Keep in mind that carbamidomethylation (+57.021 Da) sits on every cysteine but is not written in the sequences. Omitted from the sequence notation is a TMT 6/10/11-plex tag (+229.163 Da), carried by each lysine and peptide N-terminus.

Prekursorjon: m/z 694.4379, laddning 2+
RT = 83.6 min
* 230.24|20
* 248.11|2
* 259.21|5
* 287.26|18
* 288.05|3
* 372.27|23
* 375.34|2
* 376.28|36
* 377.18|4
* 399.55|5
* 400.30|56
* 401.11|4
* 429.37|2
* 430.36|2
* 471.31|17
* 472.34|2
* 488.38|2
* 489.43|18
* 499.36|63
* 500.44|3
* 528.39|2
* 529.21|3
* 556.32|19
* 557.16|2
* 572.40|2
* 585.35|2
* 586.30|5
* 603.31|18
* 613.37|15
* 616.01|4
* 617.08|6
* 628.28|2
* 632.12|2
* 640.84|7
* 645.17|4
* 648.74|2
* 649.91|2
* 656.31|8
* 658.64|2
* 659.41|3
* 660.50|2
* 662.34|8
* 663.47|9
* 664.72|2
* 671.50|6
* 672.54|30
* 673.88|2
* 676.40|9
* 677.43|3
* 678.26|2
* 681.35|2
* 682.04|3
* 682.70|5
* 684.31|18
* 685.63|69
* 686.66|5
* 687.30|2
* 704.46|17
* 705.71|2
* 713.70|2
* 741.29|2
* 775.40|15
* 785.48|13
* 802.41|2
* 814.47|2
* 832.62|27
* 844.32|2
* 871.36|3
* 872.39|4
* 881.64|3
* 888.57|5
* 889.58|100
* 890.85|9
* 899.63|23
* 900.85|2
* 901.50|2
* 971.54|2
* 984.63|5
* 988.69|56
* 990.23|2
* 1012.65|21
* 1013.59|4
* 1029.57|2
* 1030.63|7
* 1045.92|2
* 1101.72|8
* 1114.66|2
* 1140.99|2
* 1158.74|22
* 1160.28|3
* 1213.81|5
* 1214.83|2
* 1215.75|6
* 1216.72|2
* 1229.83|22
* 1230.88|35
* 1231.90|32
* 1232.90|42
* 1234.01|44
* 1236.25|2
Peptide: GLVGGATNLK
Chance of being right: 99%
Elemental formula: C56[13C]8H112N14[15N]2O17 | Calculated mass: 1386.8600 Da | Intensity explained: 60% | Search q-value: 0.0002 | Protein: Acylphosphatase-like domain-containing protein (PAPYR_3592, A0ABQ8UPJ6) | Order not shown by the fragments: none
Peak annotations: {"259.21": "a(1)", "287.26": "b(1)", "372.27": "a(2)", "376.28": "y(1)", "377.18": "y(1) M+1", "400.30": "b(2)", "401.11": "b(2) M+1", "471.31": "a(3) or y(2)-H2O", "489.43": "y(2)", "499.36": "b(3)", "500.44": "b(3) M+1", "528.39": "a(4)", "556.32": "b(4)", "557.16": "b(4) M+1", "603.31": "y(3)", "613.37": "b(5)", "684.31": "b(6)", "685.63": "precursor-H2O++", "704.46": "y(4)", "775.40": "y(5)", "785.48": "b(7)", "832.62": "y(6)", "881.64": "b(8)-H2O", "889.58": "y(7)", "899.63": "b(8)", "984.63": "a(9)", "988.69": "y(8)", "1012.65": "b(9)", "1013.59": "b(9) M+1", "1101.72": "y(9)"}

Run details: The sample was prepared from Paratrimastix pyriformis. Experimental condition: material: cells; tmt channels: differential centrifugation subcellular fractions (LOPIT). Enzyme used for proteolysis: trypsin. Spectra were recorded on Orbitrap Fusion using CID fragmentation. Fragment tolerance: 0.5 m/z.